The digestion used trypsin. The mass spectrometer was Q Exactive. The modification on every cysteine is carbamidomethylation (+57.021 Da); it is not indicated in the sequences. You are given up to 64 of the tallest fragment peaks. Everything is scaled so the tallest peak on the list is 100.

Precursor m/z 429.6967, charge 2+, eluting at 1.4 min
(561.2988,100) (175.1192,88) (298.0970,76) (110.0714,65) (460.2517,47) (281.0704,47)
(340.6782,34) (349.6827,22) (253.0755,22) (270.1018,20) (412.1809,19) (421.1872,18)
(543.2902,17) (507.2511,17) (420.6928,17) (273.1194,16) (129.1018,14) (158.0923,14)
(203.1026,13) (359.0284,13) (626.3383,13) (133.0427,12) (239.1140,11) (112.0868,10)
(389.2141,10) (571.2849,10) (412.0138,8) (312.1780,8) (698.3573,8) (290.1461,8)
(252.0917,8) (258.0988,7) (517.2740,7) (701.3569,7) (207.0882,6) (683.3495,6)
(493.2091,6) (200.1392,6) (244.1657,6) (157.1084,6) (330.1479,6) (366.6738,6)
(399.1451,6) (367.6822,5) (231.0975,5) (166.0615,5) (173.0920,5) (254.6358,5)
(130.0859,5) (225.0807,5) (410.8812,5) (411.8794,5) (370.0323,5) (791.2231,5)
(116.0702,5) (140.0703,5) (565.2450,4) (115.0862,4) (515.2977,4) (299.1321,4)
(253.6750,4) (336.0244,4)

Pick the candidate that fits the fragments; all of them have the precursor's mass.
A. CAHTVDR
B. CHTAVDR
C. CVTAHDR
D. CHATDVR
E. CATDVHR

Option B. b and y ions that find a matching peak: 5 for A, 9 for B, 4 for C, 6 for D and 4 for E.

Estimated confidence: confident, 99%
Assignments: 110.0714 immonium H | 112.0868 immonium R-NH3 | 133.0427 a1 | 157.1084 y1-H2O | 158.0923 y1-NH3 | 173.0920 internal TA | 175.1192 y1 | 239.1140 internal HT | 270.1018 a2 | 273.1194 y2-NH3 | 290.1461 y2 | 298.0970 b2 | 340.6782 y6-H2O^2 | 349.6827 y6^2 | 389.2141 y3 | 399.1451 b3 | 420.6928 p-H2O^2 | 421.1872 p-NH3^2 | 460.2517 y4 | 543.2902 y5-H2O | 561.2988 y5 | 698.3573 y6